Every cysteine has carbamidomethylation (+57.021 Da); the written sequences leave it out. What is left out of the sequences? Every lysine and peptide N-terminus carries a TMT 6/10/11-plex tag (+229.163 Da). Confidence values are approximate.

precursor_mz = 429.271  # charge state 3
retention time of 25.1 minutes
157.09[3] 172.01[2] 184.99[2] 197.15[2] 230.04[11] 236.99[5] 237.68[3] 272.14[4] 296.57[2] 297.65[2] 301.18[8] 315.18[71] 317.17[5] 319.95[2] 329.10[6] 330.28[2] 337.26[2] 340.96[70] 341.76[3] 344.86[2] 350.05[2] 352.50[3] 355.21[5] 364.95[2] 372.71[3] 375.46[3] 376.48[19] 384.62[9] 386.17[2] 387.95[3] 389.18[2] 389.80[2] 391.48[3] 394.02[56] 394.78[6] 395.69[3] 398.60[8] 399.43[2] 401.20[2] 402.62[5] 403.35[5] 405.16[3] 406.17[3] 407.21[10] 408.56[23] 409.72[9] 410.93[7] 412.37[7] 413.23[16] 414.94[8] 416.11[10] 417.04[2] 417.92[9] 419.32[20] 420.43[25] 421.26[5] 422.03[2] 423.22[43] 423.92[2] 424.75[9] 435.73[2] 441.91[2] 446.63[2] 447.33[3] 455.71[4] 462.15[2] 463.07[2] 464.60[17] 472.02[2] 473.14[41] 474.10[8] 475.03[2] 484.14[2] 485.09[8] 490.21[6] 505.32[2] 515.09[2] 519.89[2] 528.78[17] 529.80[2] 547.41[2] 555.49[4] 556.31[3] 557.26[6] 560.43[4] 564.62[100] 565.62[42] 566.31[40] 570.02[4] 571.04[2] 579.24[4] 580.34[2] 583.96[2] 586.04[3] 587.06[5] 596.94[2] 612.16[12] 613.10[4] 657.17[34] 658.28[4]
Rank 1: SVGRPSPK
Estimated confidence: near certain
Other candidates: -
Modified residues: only the fixed ones
Monoisotopic mass: 1284.7920 Da
Intensity explained: 22%
Backbone bonds with an ion: 2 of 7
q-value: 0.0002
Species: Mus musculus
Order not fixed by the main ion series: S1-V2, G3-R4, P5-K8
What each peak is: {"y4": 657.17, "b2": 416.11, "b4++": 315.18, "y5++ or b6++": 407.21, "y2 or b3": 473.14, "precursor-H2O+++": 423.22, "b2 M+1": 417.04, "y4 M+1": 658.28}

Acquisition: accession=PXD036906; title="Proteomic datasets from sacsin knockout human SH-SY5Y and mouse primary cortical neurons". organism=Mus musculus. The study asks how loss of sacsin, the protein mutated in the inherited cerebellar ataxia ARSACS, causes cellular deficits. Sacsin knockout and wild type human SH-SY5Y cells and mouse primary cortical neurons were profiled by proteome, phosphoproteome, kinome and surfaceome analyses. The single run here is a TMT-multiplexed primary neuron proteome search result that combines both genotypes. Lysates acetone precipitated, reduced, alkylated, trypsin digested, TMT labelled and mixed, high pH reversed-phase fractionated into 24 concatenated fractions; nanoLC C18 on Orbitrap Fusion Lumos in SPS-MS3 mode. Proteolysis: trypsin. Fragmentation was done with CID. Fragments were measured at unit resolution, so match them within 0.5 m/z.